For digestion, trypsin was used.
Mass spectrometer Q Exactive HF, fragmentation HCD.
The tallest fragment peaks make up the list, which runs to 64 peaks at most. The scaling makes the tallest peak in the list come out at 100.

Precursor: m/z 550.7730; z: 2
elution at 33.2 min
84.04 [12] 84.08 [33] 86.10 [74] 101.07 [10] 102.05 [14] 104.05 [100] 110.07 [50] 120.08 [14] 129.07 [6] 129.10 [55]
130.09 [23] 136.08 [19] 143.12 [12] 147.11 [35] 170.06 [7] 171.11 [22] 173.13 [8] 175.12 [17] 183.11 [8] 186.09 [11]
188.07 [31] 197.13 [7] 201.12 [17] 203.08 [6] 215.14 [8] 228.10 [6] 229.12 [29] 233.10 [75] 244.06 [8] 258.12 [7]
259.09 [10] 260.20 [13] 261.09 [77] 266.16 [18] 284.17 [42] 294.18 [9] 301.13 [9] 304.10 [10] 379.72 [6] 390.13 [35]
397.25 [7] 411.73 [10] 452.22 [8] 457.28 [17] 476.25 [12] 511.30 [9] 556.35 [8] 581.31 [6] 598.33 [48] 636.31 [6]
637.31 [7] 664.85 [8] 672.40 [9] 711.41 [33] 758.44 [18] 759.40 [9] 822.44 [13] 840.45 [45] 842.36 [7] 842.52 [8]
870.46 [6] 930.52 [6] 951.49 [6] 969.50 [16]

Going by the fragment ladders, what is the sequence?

Given a precursor m/z of 550.7730 and a charge of 2+, the neutral mass equals 1099.531 Da.

y ladder, starting at 19.018 for water plus a proton, read from the C-terminus:
y1 147.11: +128.09 = K
y2 284.17: +137.06 = H
y3 397.25: +113.08 = L/I
y4 511.30: +114.05 = N
y5 598.33: +87.03 = S
y6 711.41: +113.08 = L/I
y7 840.45: +129.04 = E
y8 969.50: +129.05 = E
Delta (MH+ - last y): 131.04 = M

b ladder as read from the N-terminus, with a proton (1.007) as the base:
b2 261.09: +260.08 = a gap that could be E + M
b3 390.13: +129.04 = E

Answer: the peptide is MEEISNIHK, with calculated mass 1099.533 Da. Note that the steps do not separate L from I.

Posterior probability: 0.99
Fragment ions: {"y1": 147.11, "y2": 284.17, "y3": 397.25, "y4": 511.30, "y5": 598.33, "y6": 711.41, "y7": 840.45, "y8": 969.50, "b2": 261.09, "b3": 390.13, "y1-18": 129.10, "y1-17": 130.09, "y2-18": 266.16, "y5-17": 581.31, "y7-18": 822.44, "y7-18^2+": 411.73, "y8-18": 951.49, "y8-18^2+": 476.25, "a2": 233.10, "int. IS-28": 173.13, "int. IS-18": 183.11, "int. IS": 201.12, "int. EE": 259.09, "int. SNIH": 452.22, "Imm-E-18": 84.04, "Imm-K-17": 84.08, "Imm-L/I": 86.10, "Imm-E": 102.05, "Imm-M": 104.05, "Imm-H": 110.07}